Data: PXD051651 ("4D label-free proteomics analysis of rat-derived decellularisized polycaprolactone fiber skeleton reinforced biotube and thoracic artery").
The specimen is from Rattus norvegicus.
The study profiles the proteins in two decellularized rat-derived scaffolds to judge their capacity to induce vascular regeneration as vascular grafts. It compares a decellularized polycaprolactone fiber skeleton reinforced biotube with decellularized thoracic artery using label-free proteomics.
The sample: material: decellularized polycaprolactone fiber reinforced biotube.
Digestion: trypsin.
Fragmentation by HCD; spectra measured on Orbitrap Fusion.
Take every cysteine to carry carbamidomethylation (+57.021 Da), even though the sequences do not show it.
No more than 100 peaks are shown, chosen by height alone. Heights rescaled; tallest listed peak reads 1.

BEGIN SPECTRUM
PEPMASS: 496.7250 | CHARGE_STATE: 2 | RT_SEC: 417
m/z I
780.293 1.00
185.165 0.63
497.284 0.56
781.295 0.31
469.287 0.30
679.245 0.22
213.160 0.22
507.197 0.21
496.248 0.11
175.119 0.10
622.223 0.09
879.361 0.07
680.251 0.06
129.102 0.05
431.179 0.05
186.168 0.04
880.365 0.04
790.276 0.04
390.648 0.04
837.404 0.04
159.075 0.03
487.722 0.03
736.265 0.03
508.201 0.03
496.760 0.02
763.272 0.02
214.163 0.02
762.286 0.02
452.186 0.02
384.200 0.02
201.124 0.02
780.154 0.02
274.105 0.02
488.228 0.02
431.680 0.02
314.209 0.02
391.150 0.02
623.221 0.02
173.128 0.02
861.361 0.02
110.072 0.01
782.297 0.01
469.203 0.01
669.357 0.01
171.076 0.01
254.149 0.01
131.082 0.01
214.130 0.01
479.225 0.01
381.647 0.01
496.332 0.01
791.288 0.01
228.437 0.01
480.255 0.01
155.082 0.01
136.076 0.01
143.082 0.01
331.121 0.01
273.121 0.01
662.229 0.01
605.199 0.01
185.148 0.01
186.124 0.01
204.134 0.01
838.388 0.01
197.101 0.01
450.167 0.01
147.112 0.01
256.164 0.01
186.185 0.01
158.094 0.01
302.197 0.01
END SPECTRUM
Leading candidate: LVTGDGCDR, 0.99
Modified residues: only the fixed ones
Elemental formula: C38H65N13O16S
Precursor error: -3.9 ppm
Explained intensity: 70%
Bond coverage: 6 of 8
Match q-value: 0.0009
Protein: Laminin subunit beta-2 (Lamb2, P15800)
Location: 499-507
Organism: Rattus norvegicus
Measured neutral mass: 991.435 Da
Residues the ladder does not order: G6-D8
Ions assigned:
- y1, 175.12
- y4, 507.20
- y5, 622.22
- y6, 679.25
- y7, 780.29
- y7^2+, 390.65
- y8, 879.36
- b2, 213.16
- b3, 314.21
- y1-17, 158.09
- y2-17, 273.12
- y5-17, 605.20
- y6-18^2+, 331.12
- y7-18, 762.29
- y7-17, 763.27
- y7-18^2+, 381.65
- y8-18^2+, 431.18
- a2, 185.17
- p-18^2+, 487.72
- internal-TG-28, 131.08
- internal-TG, 159.08
- internal-VT-28, 173.13
- internal-VT, 201.12
- internal-TGD, 274.11
- a2 isotope, 186.17
- b2 isotope, 214.16
- y7^2+ isotope, 391.15
- y8-18^2+ isotope, 431.68
- p-18^2+ isotope, 488.23
- y4 isotope, 508.20
- y6 isotope, 680.25
- y7 isotope, 781.30
- y7 2nd isotope, 782.30
- y8 isotope, 880.37